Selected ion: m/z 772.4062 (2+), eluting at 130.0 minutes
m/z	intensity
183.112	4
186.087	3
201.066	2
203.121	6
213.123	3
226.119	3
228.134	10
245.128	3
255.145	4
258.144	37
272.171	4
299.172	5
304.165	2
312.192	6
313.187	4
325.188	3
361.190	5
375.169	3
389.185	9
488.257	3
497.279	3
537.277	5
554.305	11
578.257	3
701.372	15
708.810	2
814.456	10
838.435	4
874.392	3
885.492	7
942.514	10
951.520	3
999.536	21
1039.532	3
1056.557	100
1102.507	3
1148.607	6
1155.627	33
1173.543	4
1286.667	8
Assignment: SGLMVGGGAIFGPQPR
Assignment confidence: 99%
Could also be: nothing close
Chemical formula: C68H110N20O19S | Precursor mass error: +0.1 ppm | Matched intensity: 80% | Bonds covered: 11 of 15 | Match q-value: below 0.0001 | Protein match: Large ribosomal subunit protein uL4 (rplD, Q8KAH3) | Location: 80-95 | Protein's organism: Chlorobaculum tepidum | Observed mass: 1542.798 Da | Stretches of unproven order: S1-L3, P13-Q14, P15-R16
Fragment assignments: internal-GGA 186.09; internal-PQ 226.12; y2-17 255.15; b3 258.14; y2 272.17; internal-GGAI 299.17; a4 361.19; b4 389.19; b5 488.26; y4 497.28; y5-17 537.28; y5 554.31; y6 701.37; y7 814.46; y8 885.49; y9 942.51; y10 999.54; y11-17 1039.53; y11 1056.56; y12 1155.63; y13 1286.67

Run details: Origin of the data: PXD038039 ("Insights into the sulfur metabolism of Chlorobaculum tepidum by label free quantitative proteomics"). The sample was obtained from Chlorobaculum tepidum TLS. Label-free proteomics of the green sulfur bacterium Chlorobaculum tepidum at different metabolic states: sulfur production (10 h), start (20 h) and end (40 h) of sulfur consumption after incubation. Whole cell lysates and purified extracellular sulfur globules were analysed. Recorded for this sample: material: whole cell lysate; time: 40 hours post incubation. Enzyme: trypsin. Fragmentation method: HCD.